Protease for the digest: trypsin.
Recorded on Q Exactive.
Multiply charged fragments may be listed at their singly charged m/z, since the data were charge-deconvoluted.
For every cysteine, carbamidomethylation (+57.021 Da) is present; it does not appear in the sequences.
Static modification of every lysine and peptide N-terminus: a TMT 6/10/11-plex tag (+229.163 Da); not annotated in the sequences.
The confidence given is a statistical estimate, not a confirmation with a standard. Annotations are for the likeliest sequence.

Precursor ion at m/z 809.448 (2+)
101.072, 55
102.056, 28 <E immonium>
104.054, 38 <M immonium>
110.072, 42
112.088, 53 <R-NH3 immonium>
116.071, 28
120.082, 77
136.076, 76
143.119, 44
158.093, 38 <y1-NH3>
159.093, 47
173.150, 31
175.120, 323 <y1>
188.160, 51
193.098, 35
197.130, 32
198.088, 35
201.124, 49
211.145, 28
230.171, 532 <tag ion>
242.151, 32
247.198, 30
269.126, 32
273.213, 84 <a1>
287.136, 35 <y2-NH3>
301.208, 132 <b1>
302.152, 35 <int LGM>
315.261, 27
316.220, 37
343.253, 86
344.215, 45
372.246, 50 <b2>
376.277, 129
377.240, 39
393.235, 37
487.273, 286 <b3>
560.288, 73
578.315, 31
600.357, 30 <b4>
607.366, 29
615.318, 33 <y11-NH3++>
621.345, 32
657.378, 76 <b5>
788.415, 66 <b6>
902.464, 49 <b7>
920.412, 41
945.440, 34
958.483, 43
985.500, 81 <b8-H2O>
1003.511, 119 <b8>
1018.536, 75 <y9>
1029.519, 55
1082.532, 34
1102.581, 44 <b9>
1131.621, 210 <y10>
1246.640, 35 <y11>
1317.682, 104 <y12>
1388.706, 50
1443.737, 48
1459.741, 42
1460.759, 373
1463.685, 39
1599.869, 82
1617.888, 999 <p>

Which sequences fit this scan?
  AADLGMNTVLVER - confident

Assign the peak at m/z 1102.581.
m/z 1102.581 represents b9, namely the first 9 residues (AADLGMNTV), charge 1+.

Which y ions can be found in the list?
y1, y9, y10, y11 and y12.

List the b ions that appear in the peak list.
b1, b2, b3, b4, b5, b6, b7, b8 and b9.